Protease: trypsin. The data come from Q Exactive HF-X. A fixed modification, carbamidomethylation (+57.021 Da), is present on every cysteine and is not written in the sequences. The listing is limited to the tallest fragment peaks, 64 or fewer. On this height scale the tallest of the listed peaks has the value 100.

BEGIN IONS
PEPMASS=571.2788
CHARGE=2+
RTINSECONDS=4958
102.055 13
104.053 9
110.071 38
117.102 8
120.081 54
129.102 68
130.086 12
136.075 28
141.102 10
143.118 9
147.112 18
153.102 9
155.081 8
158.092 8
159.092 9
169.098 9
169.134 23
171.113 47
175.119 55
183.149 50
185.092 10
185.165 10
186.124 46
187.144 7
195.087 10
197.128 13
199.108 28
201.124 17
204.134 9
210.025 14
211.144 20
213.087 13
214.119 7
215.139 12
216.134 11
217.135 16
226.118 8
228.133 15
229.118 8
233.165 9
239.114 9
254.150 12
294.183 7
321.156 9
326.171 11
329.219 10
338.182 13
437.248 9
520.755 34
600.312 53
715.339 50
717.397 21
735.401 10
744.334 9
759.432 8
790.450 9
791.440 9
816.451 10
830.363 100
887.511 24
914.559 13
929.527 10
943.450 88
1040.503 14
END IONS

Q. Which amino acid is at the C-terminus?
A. The residue is arginine (R).

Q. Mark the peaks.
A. [(175.12, "y1"), (338.18, "y2"), (437.25, "y3"), (600.31, "y4"), (715.34, "y5"), (830.36, "y6"), (943.45, "y7"), (1040.50, "y8"), (520.76, "y8++"), (199.11, "b2"), (158.09, "y1-NH3"), (321.16, "y2-NH3"), (294.18, "b3-H2O"), (171.11, "a2"), (183.15, "internal PL-CO"), (201.12, "internal LD-CO"), (211.14, "internal PL"), (229.12, "internal LD"), (326.17, "internal PLD"), (136.08, "imm Y")]

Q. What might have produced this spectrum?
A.
1) TPLDDYVYR - very high, 99%

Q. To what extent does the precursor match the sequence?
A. Taking 571.2798 as the calculated m/z, the error equals -1.8 ppm.